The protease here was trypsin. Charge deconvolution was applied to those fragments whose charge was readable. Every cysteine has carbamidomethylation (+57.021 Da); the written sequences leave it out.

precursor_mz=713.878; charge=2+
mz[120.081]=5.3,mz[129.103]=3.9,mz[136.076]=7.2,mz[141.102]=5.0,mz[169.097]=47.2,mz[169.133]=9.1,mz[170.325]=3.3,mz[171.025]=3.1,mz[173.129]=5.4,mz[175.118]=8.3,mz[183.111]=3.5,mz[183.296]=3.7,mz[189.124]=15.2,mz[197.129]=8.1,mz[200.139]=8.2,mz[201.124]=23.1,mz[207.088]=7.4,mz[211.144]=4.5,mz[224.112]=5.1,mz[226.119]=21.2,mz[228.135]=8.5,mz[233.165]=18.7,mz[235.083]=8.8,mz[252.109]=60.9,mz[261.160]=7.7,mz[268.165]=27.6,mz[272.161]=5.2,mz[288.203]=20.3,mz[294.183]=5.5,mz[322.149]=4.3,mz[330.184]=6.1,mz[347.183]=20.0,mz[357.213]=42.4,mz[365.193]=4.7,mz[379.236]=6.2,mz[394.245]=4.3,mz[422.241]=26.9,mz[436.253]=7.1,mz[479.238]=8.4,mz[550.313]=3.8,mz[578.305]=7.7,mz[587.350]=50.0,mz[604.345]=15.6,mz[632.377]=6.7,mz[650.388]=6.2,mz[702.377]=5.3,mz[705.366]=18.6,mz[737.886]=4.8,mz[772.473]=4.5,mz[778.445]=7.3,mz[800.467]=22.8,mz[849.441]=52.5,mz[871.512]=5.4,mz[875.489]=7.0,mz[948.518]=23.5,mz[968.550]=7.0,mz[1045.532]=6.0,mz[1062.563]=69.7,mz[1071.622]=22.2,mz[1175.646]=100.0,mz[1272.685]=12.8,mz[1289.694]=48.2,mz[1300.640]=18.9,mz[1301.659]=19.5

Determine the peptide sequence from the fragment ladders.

The precursor at m/z 713.878, charge 2+, has a neutral mass of 1425.741 Da.

Beginning at water plus a proton (19.018), read the y ions from the C-terminus:
y1 175.118: +156.100 = R
y2 288.203: +113.085 = L/I
y? 587.350: +299.147 = a gap, perhaps L/I + W
y? 702.377: +115.027 = D
y? 849.441: +147.064 = F
y? 948.518: +99.077 = V
y? 1062.563: +114.045 = N
y? 1175.646: +113.083 = L/I
y? 1289.694: +114.048 = N
Gap from the last y ion to MH+: 137.05 = H

The b ladder begins at 1.007 (a proton) and is read from the N-terminus:
b2 252.109: +251.102 = a gap, perhaps H + N
b3 365.193: +113.084 = L/I
b4 479.238: +114.045 = N
b5 578.305: +99.067 = V

That gives HNLNVFD{299.147}LR; these steps do not settle the rest. I and L are not distinguished.

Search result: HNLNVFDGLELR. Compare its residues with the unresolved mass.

- GLE: calculated 299.148, observed 299.147
Peptide mass: 1425.736 Da (calculated).

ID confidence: 99%
Ion assignments: {"120.081": "imm F", "175.118": "y1", "200.139": "int. NL-CO", "224.112": "a2", "228.135": "int. NL", "235.083": "b2-NH3", "252.109": "b2", "288.203": "y2", "347.183": "b3-H2O", "365.193": "b3", "479.238": "b4", "550.313": "a5", "578.305": "b5", "587.350": "y5", "702.377": "y6", "705.366": "parent-NH3^2+", "849.441": "y7", "948.518": "y8", "1045.532": "y9-NH3", "1062.563": "y9", "1175.646": "y10", "1289.694": "y11"}